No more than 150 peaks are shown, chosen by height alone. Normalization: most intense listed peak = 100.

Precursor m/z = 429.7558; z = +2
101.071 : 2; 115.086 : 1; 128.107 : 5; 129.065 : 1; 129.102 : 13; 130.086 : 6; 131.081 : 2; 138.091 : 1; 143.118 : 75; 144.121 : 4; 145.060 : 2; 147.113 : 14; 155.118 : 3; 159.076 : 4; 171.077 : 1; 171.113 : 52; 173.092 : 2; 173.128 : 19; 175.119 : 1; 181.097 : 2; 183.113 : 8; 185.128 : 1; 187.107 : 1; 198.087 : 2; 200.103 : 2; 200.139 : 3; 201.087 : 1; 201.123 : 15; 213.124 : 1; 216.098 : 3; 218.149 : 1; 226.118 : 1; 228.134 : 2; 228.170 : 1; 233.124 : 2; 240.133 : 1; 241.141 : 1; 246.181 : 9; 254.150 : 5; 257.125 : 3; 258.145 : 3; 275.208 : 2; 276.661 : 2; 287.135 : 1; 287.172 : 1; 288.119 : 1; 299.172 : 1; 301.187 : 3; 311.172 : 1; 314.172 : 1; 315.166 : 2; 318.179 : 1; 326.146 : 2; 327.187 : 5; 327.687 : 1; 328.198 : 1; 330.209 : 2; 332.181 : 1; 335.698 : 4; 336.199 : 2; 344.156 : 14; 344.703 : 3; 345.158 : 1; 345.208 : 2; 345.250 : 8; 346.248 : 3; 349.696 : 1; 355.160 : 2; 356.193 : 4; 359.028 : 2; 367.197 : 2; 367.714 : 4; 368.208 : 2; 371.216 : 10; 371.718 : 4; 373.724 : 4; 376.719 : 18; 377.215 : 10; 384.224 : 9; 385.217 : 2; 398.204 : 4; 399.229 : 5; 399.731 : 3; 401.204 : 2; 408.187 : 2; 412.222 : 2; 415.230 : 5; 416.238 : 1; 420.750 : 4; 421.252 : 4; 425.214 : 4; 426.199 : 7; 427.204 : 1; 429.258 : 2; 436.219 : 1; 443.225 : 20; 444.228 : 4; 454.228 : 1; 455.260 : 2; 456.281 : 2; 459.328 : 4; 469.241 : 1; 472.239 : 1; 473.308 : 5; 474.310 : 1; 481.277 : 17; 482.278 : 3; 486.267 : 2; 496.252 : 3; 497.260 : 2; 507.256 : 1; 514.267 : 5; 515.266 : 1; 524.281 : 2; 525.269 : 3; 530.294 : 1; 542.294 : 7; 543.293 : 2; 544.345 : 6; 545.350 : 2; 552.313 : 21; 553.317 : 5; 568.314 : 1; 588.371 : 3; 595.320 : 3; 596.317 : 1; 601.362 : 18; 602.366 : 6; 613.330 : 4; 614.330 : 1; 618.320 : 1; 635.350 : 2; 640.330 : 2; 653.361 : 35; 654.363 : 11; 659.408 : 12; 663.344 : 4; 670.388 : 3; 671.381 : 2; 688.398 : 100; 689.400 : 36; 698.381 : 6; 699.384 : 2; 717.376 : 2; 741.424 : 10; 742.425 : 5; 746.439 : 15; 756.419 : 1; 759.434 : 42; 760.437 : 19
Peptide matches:
1. VASGAQVVK [confident, 99%]
Mods: none | Molecular formula: C37H67N11O12 | Mass error: -0.0 ppm | Share of listed intensity explained: 58% | Protein: Phage major tail protein, phi13 family (CLOSTASPAR_04664, C0D5W8) | Location: 152-160 | Taxon: [Clostridium] asparagiforme | Measured neutral mass: 857.497 Da | Stretches of unproven order: none
Peak identities: 688.40 is y7, 143.12 is a2, 171.11 is b2, 759.43 is y8, 689.40 is y7 isotope, 760.44 is y8 isotope, 601.36 is y6, 147.11 is y1, 344.16 is internal SGAQ, 129.10 is y1-H2O, 371.22 is y8-H2O 2+, 741.42 is y8-H2O, 246.18 is y2, 345.25 is y3, 544.35 is y5, 130.09 is y1-NH3, 602.37 is y6 isotope, 473.31 is y4, 514.27 is b6, 742.43 is y8-H2O isotope, 371.72 is y8-H2O 2+ isotope, 420.75 is prec-H2O 2+, 144.12 is a2 isotope, 356.19 is internal GAQV, 421.25 is prec-H2O 2+ isotope, 335.70 is y7-H2O 2+, 159.08 is internal AS, 613.33 is b7, 216.10 is internal ASG, 257.13 is internal GAQ, 258.15 is b3, 496.25 is b6-H2O, 595.32 is b7-H2O, 670.39 is y7-H2O, 301.19 is y6 2+, 200.14 is internal QV-CO, 344.70 is y7 2+, 198.09 is internal ASG-H2O, 200.10 is internal AQ, 456.28 is y4-NH3, 145.06 is internal SG, 101.07 is Q immonium, 228.13 is internal QV, 315.17 is b4, 545.35 is y5 isotope, 486.27 is a6, 336.20 is y7-H2O 2+ isotope, 131.08 is internal AS-CO, 228.17 is y2-H2O, 287.14 is internal ASGA, 240.13 is b3-H2O, 299.17 is internal AQV, 474.31 is y4 isotope, 129.07 is internal GA, 345.16 is internal SGAQ isotope, 287.17 is a4, 515.27 is b6 isotope, 614.33 is b7 isotope

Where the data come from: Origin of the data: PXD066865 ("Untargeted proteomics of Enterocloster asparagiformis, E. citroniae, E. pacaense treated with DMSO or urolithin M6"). The enzyme used for digestion was trypsin. The instrument in this experiment was Orbitrap Fusion.